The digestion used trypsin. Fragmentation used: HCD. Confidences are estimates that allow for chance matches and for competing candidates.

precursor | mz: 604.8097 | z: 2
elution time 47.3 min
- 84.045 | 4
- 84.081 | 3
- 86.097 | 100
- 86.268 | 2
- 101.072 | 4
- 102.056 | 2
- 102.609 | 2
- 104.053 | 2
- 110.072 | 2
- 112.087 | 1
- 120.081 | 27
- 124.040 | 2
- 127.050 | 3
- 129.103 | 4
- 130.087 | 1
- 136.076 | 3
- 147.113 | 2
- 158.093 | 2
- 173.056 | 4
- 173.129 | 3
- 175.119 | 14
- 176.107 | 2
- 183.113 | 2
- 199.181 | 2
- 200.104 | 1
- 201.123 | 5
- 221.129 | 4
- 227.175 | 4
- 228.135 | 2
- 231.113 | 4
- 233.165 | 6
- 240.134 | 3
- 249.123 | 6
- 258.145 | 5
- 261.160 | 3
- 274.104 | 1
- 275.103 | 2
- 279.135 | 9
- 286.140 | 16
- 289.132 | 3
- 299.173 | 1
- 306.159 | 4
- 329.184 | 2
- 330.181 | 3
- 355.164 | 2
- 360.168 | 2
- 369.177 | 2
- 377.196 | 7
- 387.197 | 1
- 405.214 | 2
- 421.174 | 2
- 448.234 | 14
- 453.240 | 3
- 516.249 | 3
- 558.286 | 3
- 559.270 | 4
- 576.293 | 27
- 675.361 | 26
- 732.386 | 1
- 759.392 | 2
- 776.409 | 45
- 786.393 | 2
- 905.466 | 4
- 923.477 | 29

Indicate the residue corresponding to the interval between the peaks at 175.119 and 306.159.
For a gap of 131.040, the match is methionine (M), with residue mass 131.040.

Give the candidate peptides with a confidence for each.
GDIFTVQAAMR
Reliability: 99%

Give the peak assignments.
84.045  imm(Q-NH3)
86.097  imm(L/I)
101.072  imm(Q)
104.053  imm(M)
112.087  imm(R-NH3)
120.081  imm(F)
158.093  y1-NH3
173.056  b2
173.129  internal-TV-CO
175.119  y1
183.113  internal-TV-H2O
200.104  internal-QA
201.123  internal-TV
221.129  internal-FT-CO
228.135  internal-VQ
231.113  internal-FT-H2O
233.165  internal-IF-CO
249.123  internal-FT
258.145  a3
261.160  internal-IF
286.140  b3
289.132  y2-NH3
299.173  internal-VQA
306.159  y2
329.184  internal-TVQ
360.168  y3-NH3
377.196  y3
448.234  y4
453.240  y8-H2O^2+
516.249  b5-H2O
559.270  y5-NH3
576.293  y5
675.361  y6
776.409  y7
905.466  y8-H2O
923.477  y8

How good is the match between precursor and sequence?
Referenced to the computed m/z of 604.8082, the error is +2.4 ppm.

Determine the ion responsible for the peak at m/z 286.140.
The ion at m/z 286.140 is b3, corresponding to the first 3 residues (GDI), charge 1+.

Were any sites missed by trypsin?
It has none.

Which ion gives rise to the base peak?
m/z 86.097, ion imm(L/I), the immonium ion of leucine or isoleucine.